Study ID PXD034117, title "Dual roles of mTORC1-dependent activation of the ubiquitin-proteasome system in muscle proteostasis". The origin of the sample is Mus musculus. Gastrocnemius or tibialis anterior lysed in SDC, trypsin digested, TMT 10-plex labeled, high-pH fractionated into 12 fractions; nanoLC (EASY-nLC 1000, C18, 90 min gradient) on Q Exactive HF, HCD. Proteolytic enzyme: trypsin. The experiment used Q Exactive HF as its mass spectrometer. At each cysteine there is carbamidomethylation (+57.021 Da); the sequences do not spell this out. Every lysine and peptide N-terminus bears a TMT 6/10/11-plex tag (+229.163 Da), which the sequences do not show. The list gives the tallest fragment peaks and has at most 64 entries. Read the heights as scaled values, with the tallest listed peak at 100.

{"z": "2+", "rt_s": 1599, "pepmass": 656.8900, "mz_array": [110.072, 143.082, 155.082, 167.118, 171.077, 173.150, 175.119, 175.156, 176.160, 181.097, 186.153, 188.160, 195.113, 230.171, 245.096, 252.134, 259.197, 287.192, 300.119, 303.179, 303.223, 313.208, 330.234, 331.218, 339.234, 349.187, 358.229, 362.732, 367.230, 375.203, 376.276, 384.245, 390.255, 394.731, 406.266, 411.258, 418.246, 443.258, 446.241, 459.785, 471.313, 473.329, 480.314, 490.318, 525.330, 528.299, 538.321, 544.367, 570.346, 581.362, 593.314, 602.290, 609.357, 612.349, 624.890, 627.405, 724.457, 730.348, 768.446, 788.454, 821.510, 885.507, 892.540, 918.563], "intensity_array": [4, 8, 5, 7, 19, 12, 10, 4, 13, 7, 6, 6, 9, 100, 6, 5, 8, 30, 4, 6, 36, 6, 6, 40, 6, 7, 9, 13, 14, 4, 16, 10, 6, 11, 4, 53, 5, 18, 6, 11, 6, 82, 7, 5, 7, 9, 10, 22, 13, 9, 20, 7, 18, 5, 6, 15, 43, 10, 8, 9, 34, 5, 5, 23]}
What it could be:
* TPPPM[Oxidation]APK, probability 0.99
Chemical formula: C54[13C]8H103N11[15N]2O15S | Calculated mass: 1311.7626 Da | Explained intensity: 57% | Bonds covered: 6 of 7 | Protein match: Synaptopodin 2-like protein (Synpo2l, Q8BWB1) | Location: 702-709 | Species: Mus musculus | Observed mass: 1311.765 Da | Residues whose order the peaks leave open: P4-M5
What each peak is: whole tag (230.17); a1 (303.22); b1 (331.22); y5-CH4SO^2+ (362.73); y1 (376.28); y5^2+ (394.73); y6-CH4SO^2+ (411.26); y6^2+ (443.26); y2 (473.33); b3 (525.33); y3 (544.37); precursor-CH4SO^2+ (624.89); y4-CH4SO (627.41); y5-CH4SO (724.46); y5 (788.45); y6-CH4SO (821.51); y6 (885.51); y7-CH4SO (918.56)